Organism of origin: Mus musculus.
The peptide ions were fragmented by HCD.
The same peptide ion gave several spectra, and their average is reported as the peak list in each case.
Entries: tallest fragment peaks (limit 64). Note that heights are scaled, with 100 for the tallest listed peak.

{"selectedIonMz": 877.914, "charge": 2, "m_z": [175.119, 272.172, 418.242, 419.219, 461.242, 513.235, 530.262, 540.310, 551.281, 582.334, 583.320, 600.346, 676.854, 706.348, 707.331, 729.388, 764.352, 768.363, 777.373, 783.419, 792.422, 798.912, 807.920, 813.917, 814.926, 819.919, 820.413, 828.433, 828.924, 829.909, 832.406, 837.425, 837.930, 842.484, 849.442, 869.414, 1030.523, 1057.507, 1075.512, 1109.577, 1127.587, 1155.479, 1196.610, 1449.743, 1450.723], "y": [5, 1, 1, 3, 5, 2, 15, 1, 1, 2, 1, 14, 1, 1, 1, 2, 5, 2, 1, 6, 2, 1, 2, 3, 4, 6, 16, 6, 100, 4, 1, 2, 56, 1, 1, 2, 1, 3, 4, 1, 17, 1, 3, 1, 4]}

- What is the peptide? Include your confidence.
  [iTRAQ4plex]-C[Carbamidomethyl]RS[Phospho]PGMLEPLGSAR
Certainty: 0.99

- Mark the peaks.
  175.119,y1
461.242,b2
530.262,b3-98
582.334,y6-18
583.320,y6-17
600.346,y6
676.854,y13-98^2+
706.348,b12-98^2+
729.388,y7
828.924,precursor-98^2+
1057.507,b8-98
1109.577,y11-18
1127.587,y11
1155.479,b8
1196.610,y12-98